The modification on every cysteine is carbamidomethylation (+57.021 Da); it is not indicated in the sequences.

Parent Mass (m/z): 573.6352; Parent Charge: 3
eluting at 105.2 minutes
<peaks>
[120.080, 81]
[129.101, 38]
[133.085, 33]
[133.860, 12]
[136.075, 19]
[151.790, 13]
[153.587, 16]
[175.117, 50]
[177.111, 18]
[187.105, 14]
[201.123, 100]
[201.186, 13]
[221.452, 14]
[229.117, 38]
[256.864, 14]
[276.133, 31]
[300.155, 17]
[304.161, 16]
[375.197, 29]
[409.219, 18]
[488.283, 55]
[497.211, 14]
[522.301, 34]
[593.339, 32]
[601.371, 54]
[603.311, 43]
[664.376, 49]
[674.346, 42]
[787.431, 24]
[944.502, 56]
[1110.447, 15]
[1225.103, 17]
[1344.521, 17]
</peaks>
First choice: DLFQISVELADLAER (high)
Elemental formula: C76H123N19O26
Calculated mass: 1717.8887 Da
Order not fixed by the main ion series: D1-L2, F3-E8
Fragment annotation:
- 175.117: y1
- 304.161: y2
- 375.197: y3
- 488.283: y4
- 603.311: y5
- 674.346: y6
- 787.431: y7
- 229.117: b2
- 201.123: a2
- 276.133: int(FQ)
- 300.155: int(LAD)
- 120.080: immonium F

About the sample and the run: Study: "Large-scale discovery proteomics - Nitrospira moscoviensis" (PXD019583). Sample origin: Nitrospira moscoviensis. Recorded for this sample: run type: fraction series; strain: M-1; genome: NZ_CP011801.1; material: cells; medium: NOB mineral salts medium with nitrite; setting: membrane bioreactor, steady state; extract: soluble protein fraction, high pH reversed-phase fractionated; fraction: high pH fraction 6. Digestion protease: trypsin. Instrument | Q Exactive.